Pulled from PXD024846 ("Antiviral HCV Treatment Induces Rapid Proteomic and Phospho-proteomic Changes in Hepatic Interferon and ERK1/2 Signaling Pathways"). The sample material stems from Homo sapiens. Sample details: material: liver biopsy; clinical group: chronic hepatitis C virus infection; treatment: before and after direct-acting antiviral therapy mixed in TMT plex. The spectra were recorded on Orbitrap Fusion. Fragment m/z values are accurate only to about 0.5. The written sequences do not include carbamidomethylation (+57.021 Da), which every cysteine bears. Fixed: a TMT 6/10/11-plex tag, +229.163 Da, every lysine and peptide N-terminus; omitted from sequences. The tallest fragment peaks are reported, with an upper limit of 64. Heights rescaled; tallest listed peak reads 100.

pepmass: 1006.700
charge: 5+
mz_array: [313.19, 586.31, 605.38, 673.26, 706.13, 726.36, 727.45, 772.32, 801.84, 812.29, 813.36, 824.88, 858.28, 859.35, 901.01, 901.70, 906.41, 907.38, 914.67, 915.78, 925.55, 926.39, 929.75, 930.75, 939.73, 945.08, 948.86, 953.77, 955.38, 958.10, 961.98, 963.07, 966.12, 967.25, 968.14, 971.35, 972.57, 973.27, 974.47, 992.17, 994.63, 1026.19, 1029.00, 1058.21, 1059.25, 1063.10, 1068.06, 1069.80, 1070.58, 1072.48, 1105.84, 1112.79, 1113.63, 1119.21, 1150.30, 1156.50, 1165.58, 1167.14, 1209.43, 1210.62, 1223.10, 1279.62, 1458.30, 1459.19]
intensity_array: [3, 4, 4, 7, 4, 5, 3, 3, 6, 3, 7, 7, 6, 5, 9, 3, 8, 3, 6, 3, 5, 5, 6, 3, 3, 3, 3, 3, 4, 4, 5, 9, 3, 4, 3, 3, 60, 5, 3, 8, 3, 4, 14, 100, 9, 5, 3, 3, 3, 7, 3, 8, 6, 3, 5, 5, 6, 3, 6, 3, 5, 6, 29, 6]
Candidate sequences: unknown